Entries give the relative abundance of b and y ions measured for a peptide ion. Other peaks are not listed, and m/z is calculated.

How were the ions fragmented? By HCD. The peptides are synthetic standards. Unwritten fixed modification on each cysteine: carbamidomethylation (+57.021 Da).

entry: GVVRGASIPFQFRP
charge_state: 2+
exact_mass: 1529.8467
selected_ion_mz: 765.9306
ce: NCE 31
ProductMz|Intensity|Ion
116.071|18|y1
157.097|16|b2
256.166|10|b3
412.267|31|b4
419.240|11|y3
419.251|11|b9²⁺
708.399|100|b13²⁺
740.441|84|b8
791.420|73|y6
984.562|29|b10
991.536|14|y8
1112.621|19|b11
1119.595|73|y10
1259.690|21|b12

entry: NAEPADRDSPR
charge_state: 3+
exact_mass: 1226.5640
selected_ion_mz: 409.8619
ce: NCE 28
ProductMz|Intensity|Ion
175.119|4|y1
186.087|5|b2
272.172|1|y2
315.130|3|b3
315.670|6|y5²⁺
359.204|7|y3
373.183|3|y6²⁺
408.702|6|y7²⁺
457.228|100|y8²⁺
474.231|1|y4
521.749|29|y9²⁺
557.268|15|y10²⁺

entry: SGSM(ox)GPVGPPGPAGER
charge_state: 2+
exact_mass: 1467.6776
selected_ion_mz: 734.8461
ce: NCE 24
ProductMz|Intensity|Ion
145.061|1|b2
175.119|7|y1
232.093|2|b3
304.162|3|y2
361.183|10|y3
379.128|13|b4
390.704|1|y8²⁺
419.214|1|y9²⁺
432.220|1|y4
436.150|13|b5
517.275|9|y11²⁺
529.273|8|y5
533.202|2|b6
545.786|12|y12²⁺
586.294|5|y6
619.303|17|y13²⁺
632.271|34|b7
662.819|15|y14²⁺
683.347|16|y7
689.292|21|b8
691.330|4|y15²⁺
780.400|82|y8
786.345|5|b9
837.421|100|y9
883.398|2|b10
936.490|5|y10
940.419|4|b11
1033.542|29|y11
1037.472|1|b12
1090.564|29|y12
1108.509|5|b13
1165.531|1|b14
1237.599|1|y13
1294.573|5|b15

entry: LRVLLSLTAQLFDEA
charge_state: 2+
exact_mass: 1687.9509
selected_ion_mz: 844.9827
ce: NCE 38
ProductMz|Intensity|Ion
219.098|11|y2
270.192|9|b2
448.800|25|b8²⁺
482.345|24|b4
484.319|8|b9²⁺
595.429|22|b5
682.461|37|b6
795.545|46|b7
896.593|31|b8
967.630|35|b9
1095.688|100|b10
1208.772|21|b11
1470.868|9|b13

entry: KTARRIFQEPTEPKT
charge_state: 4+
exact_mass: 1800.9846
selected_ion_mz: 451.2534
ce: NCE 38
ProductMz|Intensity|Ion
120.066|26|y1
153.101|7|b4³⁺
173.110|4|y3²⁺
230.150|10|b2
248.160|29|y2
307.198|6|b5²⁺
334.538|4|b8³⁺
336.682|4|y6²⁺
345.213|55|y3
377.552|7|b9³⁺
437.275|23|b7²⁺
474.256|5|y4
501.304|42|b8²⁺
565.825|100|b9²⁺
575.304|8|y5
614.352|12|b10²⁺
664.875|9|b11²⁺
672.356|8|y6
729.397|5|b12²⁺

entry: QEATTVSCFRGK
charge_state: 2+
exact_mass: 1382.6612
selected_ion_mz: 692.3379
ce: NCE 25
ProductMz|Intensity|Ion
258.108|40|b2
329.146|29|b3
563.787|47|y10²⁺
619.285|10|b11²⁺
667.334|17|y5
754.366|100|y6
853.435|64|y7
954.483|66|y8
1055.530|62|y9
1126.567|58|y10

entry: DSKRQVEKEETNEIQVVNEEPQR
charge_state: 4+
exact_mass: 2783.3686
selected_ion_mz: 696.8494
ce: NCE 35
ProductMz|Intensity|Ion
175.119|84|y1
200.619|5|y3²⁺
400.230|64|y3
525.253|26|b13³⁺
529.273|34|y4
605.634|8|b15³⁺
615.310|6|b10²⁺
615.321|6|b5
658.315|31|y5
665.833|16|b11²⁺
722.855|25|b12²⁺
772.358|100|y6
787.376|85|b13²⁺
843.432|19|b7
843.918|40|b14²⁺
871.427|58|y7
907.948|52|b15²⁺
957.482|18|b16²⁺
970.495|24|y8
1098.554|18|y9

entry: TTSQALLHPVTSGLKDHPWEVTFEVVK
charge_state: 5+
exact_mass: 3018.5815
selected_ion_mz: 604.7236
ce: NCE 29
ProductMz|Intensity|Ion
147.113|43|y1
173.128|14|y3²⁺
203.103|88|b2
246.181|22|y2
345.250|15|y3
474.292|23|y4
576.310|9|y14³⁺
596.320|33|b17³⁺
617.329|100|y10²⁺
621.361|24|y5
722.408|41|y6
723.384|60|y19³⁺
743.372|9|y12²⁺
769.071|30|y20³⁺
806.765|12|y21³⁺
821.477|24|y7
825.446|12|b16²⁺
844.460|15|y22³⁺
868.139|68|y23³⁺
950.519|35|y8
986.512|13|y17²⁺
1084.573|31|y19²⁺
1233.651|8|y10

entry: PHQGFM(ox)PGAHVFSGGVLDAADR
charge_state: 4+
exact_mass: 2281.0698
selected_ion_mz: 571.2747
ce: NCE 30
ProductMz|Intensity|Ion
175.119|27|y1
235.119|21|b2
290.146|7|y2
330.669|8|y6²⁺
357.655|3|b6²⁺
361.183|19|y3
363.178|9|b3
432.220|60|y4
538.740|15|b10²⁺
547.247|100|y5
567.267|8|b5
588.274|12|b11²⁺
660.331|37|y6
661.809|8|b12²⁺
705.325|5|b13²⁺
733.835|5|b14²⁺
762.346|57|b15²⁺
811.880|19|b16²⁺

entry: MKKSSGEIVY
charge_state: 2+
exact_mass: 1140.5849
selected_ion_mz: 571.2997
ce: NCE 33
ProductMz|Intensity|Ion
182.081|64|y1
260.143|10|b2
281.150|43|y2
374.687|16|b7²⁺
388.238|6|b3
431.229|50|b8²⁺
480.763|20|b9²⁺
562.302|4|b5
619.323|3|b6
748.366|64|b7
861.450|100|b8
882.457|7|y8
960.518|23|b9
1010.552|3|y9

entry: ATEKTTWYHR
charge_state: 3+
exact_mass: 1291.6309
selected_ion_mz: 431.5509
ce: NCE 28
ProductMz|Intensity|Ion
156.593|4|y2²⁺
173.092|28|b2
175.119|40|y1
238.124|19|y3²⁺
312.178|62|y2
331.164|8|y4²⁺
432.212|99|y6²⁺
475.241|100|y3
496.259|46|y7²⁺
560.780|52|y8²⁺
611.304|95|y9²⁺
632.325|21|b6
661.320|31|y4
762.368|22|y5
863.416|34|y6
991.511|12|y7

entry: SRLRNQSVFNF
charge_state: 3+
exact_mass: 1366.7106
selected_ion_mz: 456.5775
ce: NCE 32
ProductMz|Intensity|Ion
166.086|74|y1
244.140|3|b2
257.166|4|b4²⁺
280.129|4|y2
314.188|5|b5²⁺
378.217|16|b6²⁺
421.733|96|b7²⁺
471.267|100|b8²⁺
544.802|67|b9²⁺
601.823|93|b10²⁺
941.528|3|b8